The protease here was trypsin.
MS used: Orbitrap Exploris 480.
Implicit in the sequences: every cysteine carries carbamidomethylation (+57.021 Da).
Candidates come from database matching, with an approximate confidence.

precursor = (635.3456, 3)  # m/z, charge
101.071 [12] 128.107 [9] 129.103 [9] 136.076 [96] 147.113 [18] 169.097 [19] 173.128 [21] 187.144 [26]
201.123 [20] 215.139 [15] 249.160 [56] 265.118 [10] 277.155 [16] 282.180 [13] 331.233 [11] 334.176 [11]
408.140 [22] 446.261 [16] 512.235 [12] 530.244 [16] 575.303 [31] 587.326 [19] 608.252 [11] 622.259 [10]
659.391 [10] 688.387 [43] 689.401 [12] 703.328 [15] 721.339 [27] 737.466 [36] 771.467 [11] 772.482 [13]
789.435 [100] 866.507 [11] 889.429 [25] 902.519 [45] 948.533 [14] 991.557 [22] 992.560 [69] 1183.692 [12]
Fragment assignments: y1 +K = 147.113, y3 +AI = 331.233, y4 +D = 446.261, y5 +E = 575.303, y6 +I = 688.387, y7 +T = 789.435, y8 +I = 902.519, y11 +PAI = 1183.692, b2 +VT = 201.123, b5 +YED = 608.252, b6 +L = 721.339, b8 +PA = 889.429, y1-H2O = 129.103, b6-H2O = 703.328, a2 = 173.128, int(PA) = 169.097, int(IT-CO) = 187.144, int(IT) = 215.139, int(TY) = 265.118, int(LPA) = 282.180, int(YED) = 408.140, Imm-Y = 136.076
Sequence: VTYEDLPAIITIEDAIK (high)
Formula: C87H142N18O29
Precursor neutral mass: 1903.015 Da